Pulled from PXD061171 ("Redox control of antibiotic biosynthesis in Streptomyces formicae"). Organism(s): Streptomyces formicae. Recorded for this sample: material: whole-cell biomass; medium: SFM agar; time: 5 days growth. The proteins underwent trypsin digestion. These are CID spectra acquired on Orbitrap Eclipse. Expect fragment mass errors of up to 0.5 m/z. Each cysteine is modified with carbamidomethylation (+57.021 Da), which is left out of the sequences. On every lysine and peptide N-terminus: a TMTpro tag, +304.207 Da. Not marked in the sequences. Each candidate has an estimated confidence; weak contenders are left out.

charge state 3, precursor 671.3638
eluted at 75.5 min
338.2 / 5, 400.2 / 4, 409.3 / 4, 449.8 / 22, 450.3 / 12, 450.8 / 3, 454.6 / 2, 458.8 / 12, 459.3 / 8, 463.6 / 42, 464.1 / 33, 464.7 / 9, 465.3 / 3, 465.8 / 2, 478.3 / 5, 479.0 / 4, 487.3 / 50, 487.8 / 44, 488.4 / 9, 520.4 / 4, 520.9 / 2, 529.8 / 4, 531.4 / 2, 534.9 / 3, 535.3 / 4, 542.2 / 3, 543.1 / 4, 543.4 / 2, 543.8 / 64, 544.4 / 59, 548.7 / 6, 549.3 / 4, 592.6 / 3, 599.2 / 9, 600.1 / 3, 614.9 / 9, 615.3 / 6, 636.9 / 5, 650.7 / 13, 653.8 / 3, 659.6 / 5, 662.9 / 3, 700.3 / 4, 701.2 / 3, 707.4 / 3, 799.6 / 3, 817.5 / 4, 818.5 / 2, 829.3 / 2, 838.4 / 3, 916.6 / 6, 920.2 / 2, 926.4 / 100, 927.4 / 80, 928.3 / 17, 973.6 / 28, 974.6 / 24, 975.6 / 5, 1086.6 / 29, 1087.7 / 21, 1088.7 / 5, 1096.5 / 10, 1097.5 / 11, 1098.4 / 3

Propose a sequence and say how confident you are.
ILQGTVGIPETGGM(ox)YR
Conf.: very high

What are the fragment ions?
ion	m/z
y2	338.2
y4	542.2
y5	599.2
y6	700.3
y7	829.3
y8	926.4
y8++	463.6
y9++	520.4
y10	1096.5
b2	531.4
b3	659.6
b5	817.5
b6	916.6
b6++	458.8
b7	973.6
b7++	487.3
b8	1086.6
b8++	543.8
b5-H2O	799.6
y5 M+1	600.1
b5 M+1	818.5
b8 M+1	1087.7

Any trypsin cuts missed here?
Zero.

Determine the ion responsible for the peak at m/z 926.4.
Peak m/z 926.4 -> y8: the last 8 residues (PETGGMYR), charge 1+.